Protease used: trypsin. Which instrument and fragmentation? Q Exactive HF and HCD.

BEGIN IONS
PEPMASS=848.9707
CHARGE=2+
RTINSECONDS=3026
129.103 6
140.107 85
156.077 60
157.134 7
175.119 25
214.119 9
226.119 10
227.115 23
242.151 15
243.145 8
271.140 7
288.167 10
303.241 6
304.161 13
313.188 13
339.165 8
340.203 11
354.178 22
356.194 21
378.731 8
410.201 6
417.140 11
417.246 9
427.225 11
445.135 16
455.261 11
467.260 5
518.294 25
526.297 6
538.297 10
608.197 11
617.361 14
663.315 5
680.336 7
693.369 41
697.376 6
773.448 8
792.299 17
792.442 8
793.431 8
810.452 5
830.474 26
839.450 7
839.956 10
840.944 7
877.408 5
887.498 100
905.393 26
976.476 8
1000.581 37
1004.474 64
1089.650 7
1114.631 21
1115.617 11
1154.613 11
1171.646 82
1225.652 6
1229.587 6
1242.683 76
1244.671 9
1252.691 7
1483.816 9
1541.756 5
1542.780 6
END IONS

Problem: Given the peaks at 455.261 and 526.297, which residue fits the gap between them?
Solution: Peak-to-peak difference 71.036; matches alanine (A), residue mass 71.037.

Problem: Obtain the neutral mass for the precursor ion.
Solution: M = (m/z − 1.00728) × 2 = 1695.927 Da.

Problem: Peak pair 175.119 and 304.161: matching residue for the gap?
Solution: A difference of 129.042 is observed; it matches glutamate (E), residue mass 129.043.

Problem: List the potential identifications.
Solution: VNGK[Propionyl]AGNLGGGVVTIER
P(correct): 0.90
Not ruled out: none in contention

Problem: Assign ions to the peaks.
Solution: y9 at 887.498, y12 at 1171.646, y13 at 1242.683, y10 at 1000.581, y8 at 830.474, y4 at 518.294, y1 at 175.119, y11 at 1114.631, internal NGK[Propionyl] at 356.194, internal GK[Propionyl] at 242.151, y5 at 617.361, internal GK[Propionyl]A at 313.188, y2 at 304.161, b4 at 455.261, y12-NH3 at 1154.613, parent-H2O++ at 839.956, y3 at 417.246, y15 at 1483.816, b2 at 214.119, y7 at 773.448, a3 at 243.145, b8-H2O at 792.442, b8-NH3 at 793.431, b3 at 271.140, b7-NH3 at 680.336, b5 at 526.297, y13-NH3 at 1225.652, b8 at 810.452